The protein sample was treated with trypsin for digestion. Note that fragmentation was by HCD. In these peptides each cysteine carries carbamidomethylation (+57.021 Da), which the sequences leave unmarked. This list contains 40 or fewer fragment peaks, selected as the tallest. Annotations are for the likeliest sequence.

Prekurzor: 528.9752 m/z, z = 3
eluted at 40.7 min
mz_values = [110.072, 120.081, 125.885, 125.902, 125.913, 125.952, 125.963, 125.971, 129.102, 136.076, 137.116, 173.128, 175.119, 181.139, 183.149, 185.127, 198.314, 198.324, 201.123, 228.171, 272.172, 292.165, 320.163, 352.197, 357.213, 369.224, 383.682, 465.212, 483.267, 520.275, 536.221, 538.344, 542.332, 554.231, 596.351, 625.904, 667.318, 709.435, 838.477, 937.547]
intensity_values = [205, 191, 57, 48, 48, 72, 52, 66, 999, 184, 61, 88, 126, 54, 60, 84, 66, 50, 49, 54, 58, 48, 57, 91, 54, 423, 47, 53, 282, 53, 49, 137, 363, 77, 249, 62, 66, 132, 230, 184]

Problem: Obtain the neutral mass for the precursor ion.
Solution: It comes to 1583.904 Da, via (m/z − 1.00728) × 3.

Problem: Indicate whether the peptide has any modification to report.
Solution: No modification to report.

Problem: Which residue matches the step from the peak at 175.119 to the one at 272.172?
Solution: A difference of 97.053 is observed; it matches proline (P), residue mass 97.053.

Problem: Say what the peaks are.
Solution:
  136.076 Y immonium
  175.119 y1
  228.171 b2
  272.172 y2
  352.197 y3-NH3
  357.213 b3
  369.224 y3
  483.267 y4
  520.275 b4
  596.351 y5
  709.435 y6
  838.477 y7
  937.547 y8

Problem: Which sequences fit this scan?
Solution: VKEYKVEILNPPR, high